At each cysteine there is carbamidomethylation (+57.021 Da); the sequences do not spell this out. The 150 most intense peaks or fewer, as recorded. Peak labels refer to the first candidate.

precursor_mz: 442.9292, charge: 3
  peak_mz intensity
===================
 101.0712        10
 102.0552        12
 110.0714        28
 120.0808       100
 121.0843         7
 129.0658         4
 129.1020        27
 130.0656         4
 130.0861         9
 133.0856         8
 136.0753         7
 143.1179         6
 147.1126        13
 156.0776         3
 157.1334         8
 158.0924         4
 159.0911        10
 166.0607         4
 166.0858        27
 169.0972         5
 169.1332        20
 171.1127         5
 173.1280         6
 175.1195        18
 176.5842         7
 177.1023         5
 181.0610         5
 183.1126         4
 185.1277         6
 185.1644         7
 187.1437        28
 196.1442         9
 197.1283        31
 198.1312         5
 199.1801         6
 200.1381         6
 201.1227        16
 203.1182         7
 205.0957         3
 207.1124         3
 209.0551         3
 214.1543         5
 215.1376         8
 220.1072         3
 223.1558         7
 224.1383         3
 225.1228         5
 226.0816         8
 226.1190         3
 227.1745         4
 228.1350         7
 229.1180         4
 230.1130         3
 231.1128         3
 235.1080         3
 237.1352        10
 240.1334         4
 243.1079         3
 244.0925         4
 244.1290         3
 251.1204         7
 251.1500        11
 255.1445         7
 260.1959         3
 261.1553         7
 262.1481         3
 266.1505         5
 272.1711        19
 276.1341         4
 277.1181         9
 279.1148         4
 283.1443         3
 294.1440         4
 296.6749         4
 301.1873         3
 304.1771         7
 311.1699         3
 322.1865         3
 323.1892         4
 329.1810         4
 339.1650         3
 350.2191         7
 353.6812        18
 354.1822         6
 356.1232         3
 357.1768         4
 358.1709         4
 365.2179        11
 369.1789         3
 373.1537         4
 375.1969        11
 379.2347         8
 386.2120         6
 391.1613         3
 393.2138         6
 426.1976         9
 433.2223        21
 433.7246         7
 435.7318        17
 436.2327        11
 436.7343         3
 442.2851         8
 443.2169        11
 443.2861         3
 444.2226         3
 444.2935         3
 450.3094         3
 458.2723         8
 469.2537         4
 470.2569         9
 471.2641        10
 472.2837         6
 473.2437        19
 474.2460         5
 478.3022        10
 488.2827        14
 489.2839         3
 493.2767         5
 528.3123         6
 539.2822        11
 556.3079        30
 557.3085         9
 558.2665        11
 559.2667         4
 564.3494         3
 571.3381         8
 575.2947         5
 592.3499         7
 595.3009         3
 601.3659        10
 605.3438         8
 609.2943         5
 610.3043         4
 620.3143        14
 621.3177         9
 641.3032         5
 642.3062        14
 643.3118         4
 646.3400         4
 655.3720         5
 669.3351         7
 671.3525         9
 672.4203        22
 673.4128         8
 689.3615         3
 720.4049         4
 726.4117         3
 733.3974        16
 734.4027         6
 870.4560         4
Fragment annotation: [(102.0552, "imm E"), (129.1020, "y1-H2O"), (130.0861, "y1-NH3"), (147.1126, "y1"), (183.1126, "b2-NH3"), (200.1381, "b2"), (244.1290, "y2-NH3"), (261.1553, "y2"), (301.1873, "y5++"), (311.1699, "b3-H2O"), (329.1810, "b3"), (358.1709, "y3-NH3"), (375.1969, "y3"), (426.1976, "b4-NH3"), (488.2827, "y4"), (489.2839, "y4 isotope"), (528.3123, "a5"), (539.2822, "b5-NH3"), (556.3079, "b5"), (557.3085, "b5 isotope"), (601.3659, "y5"), (655.3720, "b6"), (726.4117, "b7")]
Peptide candidates:
1. KAENIVALLNNK - good, 90%
PTMs: none; Elemental formula: C58H103N17O18; Monoisotopic mass: 1325.7667 Da; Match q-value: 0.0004; Observed mass: 1325.766 Da; Residues whose order the peaks leave open: K1-A2, N4-I5

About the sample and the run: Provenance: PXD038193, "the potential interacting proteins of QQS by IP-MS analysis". The sample was taken from Arabidopsis thaliana. The study looks for proteins that interact with QQS in Arabidopsis anthers at flower stages 12-15. Anthers from plants overexpressing tagged QQS (35S:QQS-Flag or 35S:QQS-GFP) and from wild type were immunoprecipitated with anti-FLAG or anti-GFP and analysed by MS. Wild type serves as the background control for each tag. The sample: material: anthers; time: flower stage 12-15; genotype: wild type; extract: anti-FLAG immunoprecipitation. Cleavage enzyme: trypsin. The fragmentation method was HCD, and the measurements were made on LTQ.